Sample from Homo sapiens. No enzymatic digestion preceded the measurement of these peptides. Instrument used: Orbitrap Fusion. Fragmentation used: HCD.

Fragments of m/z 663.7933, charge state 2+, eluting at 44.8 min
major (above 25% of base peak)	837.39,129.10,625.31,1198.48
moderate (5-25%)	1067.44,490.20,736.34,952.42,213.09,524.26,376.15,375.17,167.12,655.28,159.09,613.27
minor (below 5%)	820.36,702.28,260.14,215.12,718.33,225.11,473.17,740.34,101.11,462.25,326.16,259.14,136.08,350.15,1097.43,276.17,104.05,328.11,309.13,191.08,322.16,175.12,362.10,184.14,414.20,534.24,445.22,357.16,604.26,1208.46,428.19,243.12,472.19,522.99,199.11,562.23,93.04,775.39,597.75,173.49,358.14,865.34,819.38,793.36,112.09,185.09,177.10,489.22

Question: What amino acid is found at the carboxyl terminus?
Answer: Threonine, symbol T.

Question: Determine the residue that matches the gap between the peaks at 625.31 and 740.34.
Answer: That is a gap of 115.03, so it matches aspartate (D) (residue mass 115.03).

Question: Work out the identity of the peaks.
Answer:
276.17 y2 +RT
462.25 y3 +W
625.31 y4 +Y
740.34 y5 +D
837.39 y6 +P
952.42 y7 +D
1067.44 y8 +D
1198.48 y9 +M
260.14 b2 +KM
375.17 b3 +D
490.20 b4 +D
702.28 b6 +PD
865.34 b7 +Y
604.26 b9++ +WR
259.14 y2-NH3
445.22 y3-NH3
819.38 y6-H2O
820.36 y6-NH3
243.12 b2-NH3
357.16 b3-H2O
358.14 b3-NH3
472.19 b4-H2O
473.17 b4-NH3
101.11 a1
655.28 prec-NH3++
185.09 DP-CO internal
213.09 DP internal
322.16 YW-CO internal
328.11 DDP internal
350.15 YW internal
362.10 MDD internal
376.15 PDY internal
562.23 PDYW internal
718.33 PDYWR internal
104.05 immonium M
112.09 immonium R-NH3
136.08 immonium Y
159.09 immonium W

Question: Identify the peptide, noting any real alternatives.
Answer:
* KMDDPDYWRT (confident)

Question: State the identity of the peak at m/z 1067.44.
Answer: m/z 1067.44 is identified as y8, representing the last 8 residues (DDPDYWRT), charge 1+.

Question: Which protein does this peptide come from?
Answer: Ribosome biogenesis protein BOP1 (BOP1, Q14137), residues 175 to 184.

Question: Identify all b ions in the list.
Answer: b2, b3, b4, b6, b7 and b9.